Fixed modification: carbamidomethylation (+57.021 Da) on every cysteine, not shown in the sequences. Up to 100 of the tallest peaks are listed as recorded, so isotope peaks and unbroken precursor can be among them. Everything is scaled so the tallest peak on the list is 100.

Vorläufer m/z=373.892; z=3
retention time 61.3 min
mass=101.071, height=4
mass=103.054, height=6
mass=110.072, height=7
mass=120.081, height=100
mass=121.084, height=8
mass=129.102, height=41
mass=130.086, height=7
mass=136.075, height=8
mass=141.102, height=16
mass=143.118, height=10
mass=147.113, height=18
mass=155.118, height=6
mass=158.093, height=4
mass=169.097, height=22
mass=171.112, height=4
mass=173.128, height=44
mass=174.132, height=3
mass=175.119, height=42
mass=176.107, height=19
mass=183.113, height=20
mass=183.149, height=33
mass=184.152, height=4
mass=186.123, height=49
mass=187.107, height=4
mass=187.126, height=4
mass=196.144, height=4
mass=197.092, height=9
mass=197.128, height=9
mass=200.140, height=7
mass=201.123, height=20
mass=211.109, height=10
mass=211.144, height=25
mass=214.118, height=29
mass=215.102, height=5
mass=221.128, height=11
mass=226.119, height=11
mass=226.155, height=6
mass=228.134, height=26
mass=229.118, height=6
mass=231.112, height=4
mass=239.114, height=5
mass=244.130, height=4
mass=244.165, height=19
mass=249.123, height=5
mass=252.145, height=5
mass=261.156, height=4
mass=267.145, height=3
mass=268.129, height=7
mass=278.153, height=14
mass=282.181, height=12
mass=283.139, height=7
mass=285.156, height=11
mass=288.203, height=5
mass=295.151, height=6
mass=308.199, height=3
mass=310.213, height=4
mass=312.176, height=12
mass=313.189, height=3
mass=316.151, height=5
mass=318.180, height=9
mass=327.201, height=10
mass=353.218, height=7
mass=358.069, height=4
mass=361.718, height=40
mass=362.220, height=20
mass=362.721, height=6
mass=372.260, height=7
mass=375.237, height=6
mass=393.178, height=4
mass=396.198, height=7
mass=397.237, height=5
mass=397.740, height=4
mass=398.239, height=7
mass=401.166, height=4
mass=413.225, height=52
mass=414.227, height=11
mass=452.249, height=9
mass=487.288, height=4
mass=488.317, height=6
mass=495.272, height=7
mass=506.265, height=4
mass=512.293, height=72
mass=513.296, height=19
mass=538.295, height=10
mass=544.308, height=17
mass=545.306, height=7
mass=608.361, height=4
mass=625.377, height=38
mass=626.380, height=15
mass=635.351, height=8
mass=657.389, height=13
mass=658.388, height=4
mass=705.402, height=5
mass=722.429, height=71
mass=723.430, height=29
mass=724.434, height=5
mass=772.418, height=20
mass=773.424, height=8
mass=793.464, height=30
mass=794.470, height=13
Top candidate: INVAPLVTHR 99%
Modified residues: none
Formula: C50H86N16O13
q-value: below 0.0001
From protein: Sorbitol dehydrogenase (DPMN_051094, A0A9D4HMZ2)
Residues: 280-289
Neutral mass: 1118.654 Da
Assigned peaks: 512.29: y4, 722.43: y6, 413.23: y3, 175.12: y1, 361.72: y6++, 625.38: y5, 793.46: y7, 723.43: y6 isotope, 228.13: b2, 362.22: y6++ isotope, 513.30: y4 isotope, 626.38: y5 isotope, 794.47: y7 isotope, 312.18: y2, 282.18: APL internal, 414.23: y3 isotope, 285.16: NVA internal, 327.20: b3, 211.11: b2-NH3, 110.07: immonium H, 398.24: b4, 200.14: a2, 396.20: y3-NH3, 295.15: y2-NH3, 362.72: y6++ 2nd isotope, 705.40: y6-NH3, 397.24: y7++, 724.43: y6 2nd isotope, 158.09: y1-NH3, 310.21: PLV internal, 397.74: y7++ isotope, 313.19: y5++
Apparently also in the isolation window: FTVDLGDKPK (3+), giving 147.11: y1, 244.17: y2, 249.12: b2, 372.26: y3, 487.29: y4, 544.31: y5, 657.39: y6, 772.42: y7

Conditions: The sample originates from Dreissena rostriformis bugensis. Sample conditions: material: digestive gland. Digestion protease: trypsin. These spectra were measured on Q Exactive HF-X.